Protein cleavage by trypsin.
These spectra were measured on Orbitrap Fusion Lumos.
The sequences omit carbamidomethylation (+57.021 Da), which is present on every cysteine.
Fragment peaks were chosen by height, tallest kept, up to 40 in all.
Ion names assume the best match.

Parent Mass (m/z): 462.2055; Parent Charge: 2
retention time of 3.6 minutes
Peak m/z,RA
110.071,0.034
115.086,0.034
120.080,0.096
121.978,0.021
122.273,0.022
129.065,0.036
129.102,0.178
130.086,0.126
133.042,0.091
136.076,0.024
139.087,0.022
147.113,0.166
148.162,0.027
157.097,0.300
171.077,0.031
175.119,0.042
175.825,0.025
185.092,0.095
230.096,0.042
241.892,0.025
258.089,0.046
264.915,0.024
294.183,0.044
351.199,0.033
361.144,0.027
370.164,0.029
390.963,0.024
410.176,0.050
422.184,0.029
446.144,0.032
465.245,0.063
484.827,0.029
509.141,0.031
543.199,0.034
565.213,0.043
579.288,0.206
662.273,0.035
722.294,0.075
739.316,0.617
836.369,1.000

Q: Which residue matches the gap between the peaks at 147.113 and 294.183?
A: The gap is 147.070, which matches phenylalanine (F), residue mass 147.068.

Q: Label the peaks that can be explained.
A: y1 +K at 147.11; y2 +F at 294.18; y3 +G at 351.20; y4 +N at 465.25; y5 +N at 579.29; y6 +C at 739.32; y6^2+ at 370.16; y7 +P at 836.37; b2 +SP at 185.09; y1-H2O at 129.10; y1-NH3 at 130.09; y6-NH3 at 722.29; y7-NH3^2+ at 410.18; a2 at 157.10; int. PC-CO at 230.10; int. PC at 258.09; int. CNNG at 446.14; int. PCNNG at 543.20; Imm-F at 120.08; Imm-C(cam) at 133.04

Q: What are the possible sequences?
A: SPCNNGFK [0.99]

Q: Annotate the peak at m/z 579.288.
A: m/z 579.288 is identified as y5, representing the last 5 residues (NNGFK), charge 1+.

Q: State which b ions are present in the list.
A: b2.

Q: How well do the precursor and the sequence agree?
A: Error in ppm: -0.3 (calculated m/z 462.2056).

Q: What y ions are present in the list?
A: y1, y2, y3, y4, y5, y6 and y7.